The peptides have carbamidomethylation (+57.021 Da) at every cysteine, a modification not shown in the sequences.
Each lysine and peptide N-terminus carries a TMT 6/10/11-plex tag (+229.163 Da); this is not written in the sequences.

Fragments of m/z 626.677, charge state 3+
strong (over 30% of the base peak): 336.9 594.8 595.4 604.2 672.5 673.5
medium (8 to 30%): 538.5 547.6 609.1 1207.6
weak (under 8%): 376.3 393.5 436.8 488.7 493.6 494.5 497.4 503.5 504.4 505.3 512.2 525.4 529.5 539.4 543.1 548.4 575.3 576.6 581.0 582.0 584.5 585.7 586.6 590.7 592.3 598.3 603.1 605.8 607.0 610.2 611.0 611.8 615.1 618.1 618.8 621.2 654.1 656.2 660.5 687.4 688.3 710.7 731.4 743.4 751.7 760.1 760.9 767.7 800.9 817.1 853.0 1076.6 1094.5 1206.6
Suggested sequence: TNQNTGM(ox)TLPAQK, probability 99%
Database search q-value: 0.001; Protein match: Antiviral innate immune response receptor RIG-I (RIGI, O95786); Observed mass: 1877.009 Da; Order not fixed by the main ion series: T1-N4, T5-T8, P10-A11
Fragment annotation:
376.3,y1
504.4,y2
672.5,y4
336.9,y4²⁺
687.4,b4
547.6,b8²⁺
1206.6,b9
604.2,b9²⁺
538.5,b8-H2O²⁺
594.8,b9-H2O²⁺

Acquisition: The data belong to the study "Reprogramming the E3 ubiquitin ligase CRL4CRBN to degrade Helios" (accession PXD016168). Sample organism: Homo sapiens. Recorded for this sample: run type: fraction series; strain: Jurkat; material: cells; health: T-cell acute lymphoblastic leukemia cell line; time: 4 hours; tmt channels: vehicle (DMSO) x3, ALV1 1 µM, ALV2 1 µM; fraction: 19. Peptides were produced with trypsin as the protease. MS/MS on Orbitrap Fusion Lumos, fragmentation by CID. Fragment tolerance: 0.5 m/z.